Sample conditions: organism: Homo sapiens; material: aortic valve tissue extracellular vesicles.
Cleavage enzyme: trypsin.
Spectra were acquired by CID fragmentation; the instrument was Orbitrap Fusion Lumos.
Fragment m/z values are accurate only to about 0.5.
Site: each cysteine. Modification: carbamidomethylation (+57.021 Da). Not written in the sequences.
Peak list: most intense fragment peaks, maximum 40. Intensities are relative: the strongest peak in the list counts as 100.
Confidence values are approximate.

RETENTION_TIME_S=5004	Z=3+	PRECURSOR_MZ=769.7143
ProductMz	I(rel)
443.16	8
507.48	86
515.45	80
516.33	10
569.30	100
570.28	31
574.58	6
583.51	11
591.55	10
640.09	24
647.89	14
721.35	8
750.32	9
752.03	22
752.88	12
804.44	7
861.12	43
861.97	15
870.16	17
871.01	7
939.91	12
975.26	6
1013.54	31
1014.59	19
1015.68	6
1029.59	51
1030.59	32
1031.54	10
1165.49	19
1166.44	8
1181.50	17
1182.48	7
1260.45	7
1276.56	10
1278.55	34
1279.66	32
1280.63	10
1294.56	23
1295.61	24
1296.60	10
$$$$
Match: GTEAAGAM[Oxidation]FLEAIPM[Dioxidation]SIPPEVK, tentative, 40%; alternatively none of these, tentative, 60%
Fragment annotation:
| m/z | ion |
|---|---|
| 515.45 | y9++ |
| 569.30 | y5 |
| 570.28 | y5 isotope |
| 583.51 | b12++ |
| 640.09 | b13++ |
| 804.44 | b16-H2O++ |
| 861.12 | b17-H2O++ |
| 870.16 | b17++ |
| 939.91 | y17++ |
| 975.26 | y18++ |
| 1029.59 | y9 |
| 1030.59 | y9 isotope |
| 1165.49 | b12 |
| 1166.44 | b12 isotope |
| 1260.45 | b13-H2O |
| 1278.55 | b13 |
| 1279.66 | b13 isotope |